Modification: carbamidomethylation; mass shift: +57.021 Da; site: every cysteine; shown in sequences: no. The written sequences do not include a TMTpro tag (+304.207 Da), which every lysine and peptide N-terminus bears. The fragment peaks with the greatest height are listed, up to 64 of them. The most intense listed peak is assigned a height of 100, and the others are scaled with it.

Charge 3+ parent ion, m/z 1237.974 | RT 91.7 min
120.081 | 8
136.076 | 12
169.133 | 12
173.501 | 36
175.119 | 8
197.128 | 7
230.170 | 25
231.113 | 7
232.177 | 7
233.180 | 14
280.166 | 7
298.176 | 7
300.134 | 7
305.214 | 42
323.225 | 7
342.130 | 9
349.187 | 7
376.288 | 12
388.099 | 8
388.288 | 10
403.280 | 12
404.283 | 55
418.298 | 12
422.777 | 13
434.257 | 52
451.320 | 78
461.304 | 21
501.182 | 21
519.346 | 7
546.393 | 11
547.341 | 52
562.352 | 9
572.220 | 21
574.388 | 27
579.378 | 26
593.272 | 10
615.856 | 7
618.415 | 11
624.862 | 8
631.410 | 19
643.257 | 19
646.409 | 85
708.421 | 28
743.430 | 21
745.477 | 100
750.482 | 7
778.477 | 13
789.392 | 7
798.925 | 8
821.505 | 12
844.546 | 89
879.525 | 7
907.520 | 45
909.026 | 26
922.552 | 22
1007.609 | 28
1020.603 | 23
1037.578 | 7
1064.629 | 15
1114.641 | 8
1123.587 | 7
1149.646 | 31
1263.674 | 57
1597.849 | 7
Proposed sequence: ELVVVYGTTENSPVTFM[+15.9949]NFPEDTLEQK
Conf.: 0.99
Also possible: nothing close
PTMs: oxidation on M17; Calculated mass: 3710.8886 Da; Explained intensity: 56%; Bonds covered: 14 of 26; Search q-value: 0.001; Measured neutral mass: 3710.900 Da; Residues the ladder does not order: T8-F19, P20-E21
Peaks accounted for: imm(F) at 120.08 | imm(Y) at 136.08 | internal PV-CO at 169.13 | internal PV at 197.13 | internal PVT-H2O at 280.17 | internal PVT at 298.18 | intact tag at 305.21 | internal PED at 342.13 | b1 at 434.26 | y1 at 451.32 | a2 at 519.35 | b2 at 547.34 | y2-NH3 at 562.35 | y2 at 579.38 | a3 at 618.42 | b3 at 646.41 | y3 at 708.42 | b4 at 745.48 | y4 at 821.51 | b5 at 844.55 | y5 at 922.55 | b6 at 1007.61 | y6 at 1037.58 | b7 at 1064.63 | y8 at 1263.67

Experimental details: The sample material stems from Rattus norvegicus. Experimental condition: material: whole brain. Proteolysis was carried out with trypsin. Acquired on Orbitrap Fusion with HCD.